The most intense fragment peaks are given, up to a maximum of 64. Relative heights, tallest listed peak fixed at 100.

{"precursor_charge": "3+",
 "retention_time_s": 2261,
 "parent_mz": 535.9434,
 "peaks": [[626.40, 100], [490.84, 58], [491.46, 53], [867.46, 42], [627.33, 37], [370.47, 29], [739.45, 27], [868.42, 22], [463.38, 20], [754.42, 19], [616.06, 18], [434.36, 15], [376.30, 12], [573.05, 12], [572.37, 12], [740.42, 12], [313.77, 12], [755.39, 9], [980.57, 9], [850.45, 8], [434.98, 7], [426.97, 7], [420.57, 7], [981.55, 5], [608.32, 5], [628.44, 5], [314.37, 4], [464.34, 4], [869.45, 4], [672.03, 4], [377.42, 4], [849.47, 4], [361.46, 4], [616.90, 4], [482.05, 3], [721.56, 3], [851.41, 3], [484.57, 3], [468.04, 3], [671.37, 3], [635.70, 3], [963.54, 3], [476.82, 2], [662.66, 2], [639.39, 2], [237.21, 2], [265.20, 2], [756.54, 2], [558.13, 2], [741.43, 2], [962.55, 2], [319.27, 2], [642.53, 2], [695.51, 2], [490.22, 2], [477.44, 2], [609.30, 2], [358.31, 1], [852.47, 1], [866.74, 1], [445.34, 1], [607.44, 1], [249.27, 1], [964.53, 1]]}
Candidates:
1. TYNLFDIIYSGTAK	99%
Modified residues: none | Chemical formula: C75H112N16O23 | Theoretical neutral mass: 1604.8086 Da | Taxon: Eubacterium limosum | Measured neutral mass: 1604.808 Da
Identified fragments: 237.21 is a2, 313.77 is y6^2+, 370.47 is y7^2+, 376.30 is y4, 377.42 is y4 13C, 426.97 is y8^2+, 434.36 is b7^2+, 463.38 is y5, 484.57 is y9^2+, 490.84 is b8^2+, 572.37 is b9^2+, 608.32 is y6-H2O, 609.30 is y6-H2O 13C, 616.06 is b10^2+, 626.40 is y6, 627.33 is y6 13C, 639.39 is b5, 671.37 is y12^2+, 739.45 is y7, 740.42 is y7 13C, 754.42 is b6, 755.39 is b6 13C, 849.47 is b7-H2O, 850.45 is b7-NH3, 851.41 is b7-NH3 13C, 867.46 is b7, 868.42 is b7 13C, 963.54 is b8-NH3, 964.53 is b8-NH3 13C, 980.57 is b8, 981.55 is b8 13C

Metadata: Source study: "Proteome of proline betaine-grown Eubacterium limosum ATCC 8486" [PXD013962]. Sampled organism(s): Eubacterium limosum. The sample: strain: ATCC 8486; material: cells; medium: defined medium with 50 mM proline betaine; treatment: growth substrate proline betaine. Peptides were produced with trypsin as the protease. Instrument | Orbitrap Fusion. Expect fragment mass errors of up to 0.5 m/z.